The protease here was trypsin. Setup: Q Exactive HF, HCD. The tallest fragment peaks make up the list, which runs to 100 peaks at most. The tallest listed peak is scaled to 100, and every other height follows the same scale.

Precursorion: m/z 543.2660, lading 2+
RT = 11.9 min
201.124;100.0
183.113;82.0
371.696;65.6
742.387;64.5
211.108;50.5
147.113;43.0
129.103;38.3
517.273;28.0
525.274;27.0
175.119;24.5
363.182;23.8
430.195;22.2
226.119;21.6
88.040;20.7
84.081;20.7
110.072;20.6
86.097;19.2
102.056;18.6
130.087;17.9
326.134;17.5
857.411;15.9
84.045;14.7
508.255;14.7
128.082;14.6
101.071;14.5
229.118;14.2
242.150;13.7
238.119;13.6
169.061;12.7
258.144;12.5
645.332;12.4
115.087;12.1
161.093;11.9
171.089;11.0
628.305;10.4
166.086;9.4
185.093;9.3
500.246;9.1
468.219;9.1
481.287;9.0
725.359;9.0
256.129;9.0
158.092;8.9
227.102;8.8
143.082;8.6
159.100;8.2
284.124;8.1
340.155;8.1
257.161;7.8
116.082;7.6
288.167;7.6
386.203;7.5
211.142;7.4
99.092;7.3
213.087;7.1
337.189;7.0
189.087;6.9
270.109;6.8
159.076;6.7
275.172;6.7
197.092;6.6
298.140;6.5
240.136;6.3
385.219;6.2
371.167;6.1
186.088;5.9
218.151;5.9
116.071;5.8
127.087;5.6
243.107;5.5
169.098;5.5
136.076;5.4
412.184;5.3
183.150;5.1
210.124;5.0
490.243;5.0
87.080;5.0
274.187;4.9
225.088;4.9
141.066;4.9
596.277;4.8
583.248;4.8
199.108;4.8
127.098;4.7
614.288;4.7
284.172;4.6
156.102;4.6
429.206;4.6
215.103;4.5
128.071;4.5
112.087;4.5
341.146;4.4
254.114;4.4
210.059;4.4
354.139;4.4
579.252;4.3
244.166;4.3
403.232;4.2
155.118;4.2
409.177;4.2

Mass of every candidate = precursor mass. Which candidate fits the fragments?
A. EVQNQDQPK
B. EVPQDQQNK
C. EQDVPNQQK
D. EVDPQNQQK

Choice D (EVDPQNQQK). Counting the matched b and y ions gives 5 for A, 5 for B, 4 for C and 10 for D.

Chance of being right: 99%
Marked peaks: 201.12 -> a2, 371.70 -> y6++, 742.39 -> y6, 211.11 -> b2-H2O, 147.11 -> y1, 129.10 -> y1-H2O, 517.27 -> y4, 363.18 -> y6-NH3++, 226.12 -> int PQ, 88.04 -> D immonium, 84.08 -> K-NH3 immonium, 102.06 -> a1, 130.09 -> y1-NH3, 326.13 -> b3-H2O, 857.41 -> y7, 84.05 -> E-H2O immonium, 101.07 -> Q immonium, 229.12 -> b2, 258.14 -> y2-NH3, 645.33 -> y5, 628.31 -> y5-NH3, 185.09 -> int DP-CO, 500.25 -> y4-NH3, 468.22 -> int PQNQ, 725.36 -> y6-NH3, 257.16 -> y2-H2O, 386.20 -> y3-NH3, 213.09 -> int DP, 275.17 -> y2, 385.22 -> y3-H2O, 371.17 -> int QNQ, 243.11 -> int QN, 596.28 -> int PQNQQ, 429.21 -> y7++, 215.10 -> int VD, 341.15 -> int DPQ, 403.23 -> y3